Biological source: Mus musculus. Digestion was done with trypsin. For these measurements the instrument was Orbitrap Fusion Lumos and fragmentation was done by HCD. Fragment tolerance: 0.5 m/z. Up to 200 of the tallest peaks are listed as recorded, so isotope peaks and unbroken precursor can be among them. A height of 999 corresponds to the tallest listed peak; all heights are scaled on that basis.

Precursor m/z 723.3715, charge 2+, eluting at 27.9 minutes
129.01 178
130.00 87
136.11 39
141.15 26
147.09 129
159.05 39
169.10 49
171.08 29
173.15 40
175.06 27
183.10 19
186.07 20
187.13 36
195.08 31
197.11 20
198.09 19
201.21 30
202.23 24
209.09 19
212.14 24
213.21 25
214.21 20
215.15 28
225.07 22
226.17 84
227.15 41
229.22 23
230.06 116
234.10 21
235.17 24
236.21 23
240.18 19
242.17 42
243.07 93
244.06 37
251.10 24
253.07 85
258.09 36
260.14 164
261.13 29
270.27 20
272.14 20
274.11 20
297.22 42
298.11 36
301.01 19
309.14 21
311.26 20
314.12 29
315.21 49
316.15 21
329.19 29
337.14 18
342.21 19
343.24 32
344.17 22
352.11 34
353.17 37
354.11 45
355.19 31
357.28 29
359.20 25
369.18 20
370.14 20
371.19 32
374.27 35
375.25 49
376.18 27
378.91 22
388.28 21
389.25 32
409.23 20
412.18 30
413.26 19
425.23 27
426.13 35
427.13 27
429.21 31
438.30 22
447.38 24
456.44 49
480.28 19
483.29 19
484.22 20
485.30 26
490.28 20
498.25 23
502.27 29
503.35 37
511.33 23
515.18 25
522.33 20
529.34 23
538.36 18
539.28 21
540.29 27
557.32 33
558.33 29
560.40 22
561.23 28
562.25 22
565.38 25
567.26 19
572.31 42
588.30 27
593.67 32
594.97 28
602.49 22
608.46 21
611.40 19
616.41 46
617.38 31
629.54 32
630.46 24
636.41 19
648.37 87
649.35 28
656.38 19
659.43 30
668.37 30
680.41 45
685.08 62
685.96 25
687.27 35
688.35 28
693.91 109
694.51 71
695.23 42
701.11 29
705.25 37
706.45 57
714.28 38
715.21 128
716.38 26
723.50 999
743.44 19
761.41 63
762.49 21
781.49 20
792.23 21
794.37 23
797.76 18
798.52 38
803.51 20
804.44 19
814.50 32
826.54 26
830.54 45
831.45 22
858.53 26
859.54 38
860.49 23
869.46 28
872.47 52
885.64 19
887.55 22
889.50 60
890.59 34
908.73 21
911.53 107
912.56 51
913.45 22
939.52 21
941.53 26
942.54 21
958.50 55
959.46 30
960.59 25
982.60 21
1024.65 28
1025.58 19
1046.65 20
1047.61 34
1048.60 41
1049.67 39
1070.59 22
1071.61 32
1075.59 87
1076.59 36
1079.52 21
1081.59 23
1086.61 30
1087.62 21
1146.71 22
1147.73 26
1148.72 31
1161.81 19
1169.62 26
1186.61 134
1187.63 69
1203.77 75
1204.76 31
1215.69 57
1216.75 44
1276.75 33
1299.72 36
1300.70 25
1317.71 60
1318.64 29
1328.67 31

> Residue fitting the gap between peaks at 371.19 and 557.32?
The residue matching the gap of 186.13 is tryptophan (W), residue mass 186.08.

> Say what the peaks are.
147.09: y1; 260.14: y2; 375.25: y3; 490.28: y4; 561.23: y5; 648.37: y6; 761.41: y7; 889.50: y8; 1075.59: y9; 1203.77: y10; 1317.71: y11; 243.07: b2; 371.19: b3; 557.32: b4; 798.52: b6; 1071.61: b9; 1186.61: b10; 357.28: y3-H2O; 226.17: b2-NH3; 539.28: b4-H2O; 540.29: b4-NH3; 668.37: b5-NH3; 939.52: b8-NH3; 215.15: a2; 343.24: a3; 715.21: prec-NH3 2+; 159.05: imm. W; 649.35: y6 iso1; 762.49: y7 iso1; 890.59: y8 iso1; 1076.59: y9 iso1; 1187.63: b10 iso1; 1204.76: y10 iso1; 1318.64: y11 iso1

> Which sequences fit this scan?
KNQWQLSADDLK
Reliability: confident
Other candidates: none close

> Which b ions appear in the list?
b2, b3, b4, b6, b9 and b10.

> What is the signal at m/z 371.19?
mz=371.19; ion=b3; description=the first 3 residues (KNQ), charge 1+

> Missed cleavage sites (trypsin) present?
Yes, 1; the enzyme did not cut after K1.